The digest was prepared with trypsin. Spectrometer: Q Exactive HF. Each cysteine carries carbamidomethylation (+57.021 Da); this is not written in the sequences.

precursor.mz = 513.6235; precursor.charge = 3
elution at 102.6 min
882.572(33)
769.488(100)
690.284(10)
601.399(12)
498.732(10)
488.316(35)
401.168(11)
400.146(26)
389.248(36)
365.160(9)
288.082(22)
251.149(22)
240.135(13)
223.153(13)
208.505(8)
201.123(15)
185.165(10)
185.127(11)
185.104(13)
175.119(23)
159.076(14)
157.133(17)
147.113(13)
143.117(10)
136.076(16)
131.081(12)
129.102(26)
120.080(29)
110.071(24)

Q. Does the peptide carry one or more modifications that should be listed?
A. No reportable modification.

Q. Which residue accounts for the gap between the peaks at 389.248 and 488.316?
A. Gap of 99.068 observed, consistent with residue mass 99.068 for valine (V).

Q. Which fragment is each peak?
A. 175.119 y1, 389.248 y3, 488.316 y4, 601.399 y5, 769.488 y7, 882.572 y8, 159.076 b2, 240.135 b3-H2O, 131.081 a2, 157.133 internal-AL-CO, 185.127 internal-AL, 223.153 internal-HL-CO, 251.149 internal-HL, 400.146 internal-MMH, 110.071 imm(H)

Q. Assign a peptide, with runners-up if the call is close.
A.
#1 ASVMMHLPALVLTR [99%]

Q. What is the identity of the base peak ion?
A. Peak at m/z 769.488, assigned y7: the last 7 residues (PALVLTR), charge 1+.

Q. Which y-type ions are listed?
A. y1, y3, y4, y5, y7 and y8.